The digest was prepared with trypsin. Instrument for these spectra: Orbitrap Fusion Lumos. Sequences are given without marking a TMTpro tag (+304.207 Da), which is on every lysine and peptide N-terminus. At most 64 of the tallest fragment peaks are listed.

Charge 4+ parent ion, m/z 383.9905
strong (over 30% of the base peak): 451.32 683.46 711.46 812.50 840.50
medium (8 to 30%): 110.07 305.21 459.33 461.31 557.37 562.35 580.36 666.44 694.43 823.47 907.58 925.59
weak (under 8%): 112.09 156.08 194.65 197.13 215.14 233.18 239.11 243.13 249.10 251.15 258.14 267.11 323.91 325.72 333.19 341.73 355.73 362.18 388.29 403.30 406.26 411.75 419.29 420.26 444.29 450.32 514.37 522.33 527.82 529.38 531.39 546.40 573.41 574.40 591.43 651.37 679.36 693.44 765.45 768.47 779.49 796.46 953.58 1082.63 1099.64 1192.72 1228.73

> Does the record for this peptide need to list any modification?
No modification to report.

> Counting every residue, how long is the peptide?
It has 7 residues.

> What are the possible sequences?
- RIHELEK (95%)

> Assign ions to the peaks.
451.32 -> y1; 580.36 -> y2; 693.44 -> y3; 411.75 -> y4 2+; 461.31 -> b1; 574.40 -> b2; 711.46 -> b3; 840.50 -> b4; 953.58 -> b5; 1082.63 -> b6; 562.35 -> y2-H2O; 557.37 -> b2-NH3; 694.43 -> b3-NH3; 823.47 -> b4-NH3; 546.40 -> a2; 683.46 -> a3; 812.50 -> a4; 925.59 -> a5; 215.14 -> int. EL-CO; 239.11 -> int. HE-CO; 243.13 -> int. EL; 249.10 -> int. HE-H2O; 251.15 -> int. IH; 267.11 -> int. HE; 110.07 -> Imm-H; 112.09 -> Imm-R-NH3; 305.21 -> intact tag

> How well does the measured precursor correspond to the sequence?
Expected m/z 383.9906; deviation -0.2 ppm.

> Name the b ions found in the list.
b1, b2, b3, b4, b5 and b6.

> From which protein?
Myosin-2 (Myh2, G3UW82), residues 1529 to 1535 (other genes whose proteins hold it: 3).